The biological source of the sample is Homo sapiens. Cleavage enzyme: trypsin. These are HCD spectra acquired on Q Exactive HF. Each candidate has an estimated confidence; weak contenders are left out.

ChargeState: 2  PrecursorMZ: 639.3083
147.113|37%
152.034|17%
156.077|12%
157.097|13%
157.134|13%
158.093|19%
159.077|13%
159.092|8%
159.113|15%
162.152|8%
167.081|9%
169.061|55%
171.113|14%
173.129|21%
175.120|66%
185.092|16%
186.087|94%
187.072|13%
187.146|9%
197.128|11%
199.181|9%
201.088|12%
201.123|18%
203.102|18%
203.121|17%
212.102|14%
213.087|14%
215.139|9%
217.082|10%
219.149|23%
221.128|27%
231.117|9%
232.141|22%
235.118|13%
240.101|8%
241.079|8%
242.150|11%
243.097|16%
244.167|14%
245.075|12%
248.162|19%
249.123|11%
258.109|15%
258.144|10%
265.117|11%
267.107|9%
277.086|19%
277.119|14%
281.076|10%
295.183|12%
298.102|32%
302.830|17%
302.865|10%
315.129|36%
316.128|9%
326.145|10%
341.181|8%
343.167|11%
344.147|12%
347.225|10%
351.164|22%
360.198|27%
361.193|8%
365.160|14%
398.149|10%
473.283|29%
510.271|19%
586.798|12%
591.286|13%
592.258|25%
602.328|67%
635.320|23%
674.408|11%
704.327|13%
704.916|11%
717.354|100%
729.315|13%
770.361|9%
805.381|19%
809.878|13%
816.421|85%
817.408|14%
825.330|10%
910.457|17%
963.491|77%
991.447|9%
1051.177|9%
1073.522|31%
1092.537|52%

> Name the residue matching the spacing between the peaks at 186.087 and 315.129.
Delta = 129.042; match: glutamate (E) (residue mass 129.043).

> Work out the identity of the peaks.
a2 158.093
b2-NH3 169.061
y1 175.120
b2 186.087
internal-DE-CO 217.082
y2 232.141
internal-IQ 242.150
internal-DE 245.075
internal-EF-CO 249.123
internal-QE 258.109
internal-EF 277.119
b3-NH3 298.102
b3 315.129
internal-VDE 344.147
y3 360.198
y4 473.283
y5 602.328
y6 717.354
y7 816.421
y8 963.491
y9 1092.537

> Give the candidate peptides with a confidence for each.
{"GQEFVDEIQGR": "99%"}

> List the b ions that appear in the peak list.
b2 and b3.